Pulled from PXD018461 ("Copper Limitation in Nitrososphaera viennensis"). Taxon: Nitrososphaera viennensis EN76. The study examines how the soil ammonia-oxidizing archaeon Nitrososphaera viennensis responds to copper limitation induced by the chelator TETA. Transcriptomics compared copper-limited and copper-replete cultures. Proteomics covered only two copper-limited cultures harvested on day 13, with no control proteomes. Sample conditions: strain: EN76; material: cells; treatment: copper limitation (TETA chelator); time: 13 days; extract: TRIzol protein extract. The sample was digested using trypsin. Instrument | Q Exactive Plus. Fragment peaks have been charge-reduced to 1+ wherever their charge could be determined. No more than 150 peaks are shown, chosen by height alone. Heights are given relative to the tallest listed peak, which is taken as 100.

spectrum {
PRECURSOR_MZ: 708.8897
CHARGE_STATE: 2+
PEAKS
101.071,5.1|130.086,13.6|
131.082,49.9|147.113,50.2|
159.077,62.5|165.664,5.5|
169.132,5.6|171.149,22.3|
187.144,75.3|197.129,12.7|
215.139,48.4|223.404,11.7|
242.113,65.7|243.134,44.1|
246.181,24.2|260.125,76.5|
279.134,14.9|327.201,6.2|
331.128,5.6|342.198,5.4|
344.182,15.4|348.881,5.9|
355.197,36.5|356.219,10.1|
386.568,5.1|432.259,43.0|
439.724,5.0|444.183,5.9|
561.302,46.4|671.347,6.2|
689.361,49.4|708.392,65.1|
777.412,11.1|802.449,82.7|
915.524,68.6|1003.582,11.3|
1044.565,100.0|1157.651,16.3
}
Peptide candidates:
* SATLELLQEWVK - 99%
Formula: C65H105N15O20; Intensity explained: 84%; Cleavages seen: 10 of 11; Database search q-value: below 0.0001; Order not fixed by the main ion series: S1-A2
Ion assignments: Q immonium 101.071 | y1-NH3 130.086 | a2 131.082 | y1 147.113 | b2 159.077 | int TL-CO 187.144 | int TL-H2O 197.129 | int TL 215.139 | b3-H2O 242.113 | int LE 243.134 | y2 246.181 | b3 260.125 | int TLE 344.182 | b4-H2O 355.197 | int LEL 356.219 | y3 432.259 | y4 561.302 | y5-H2O 671.347 | y5 689.361 | y6 802.449 | y7 915.524 | y8 1044.565 | y9 1157.651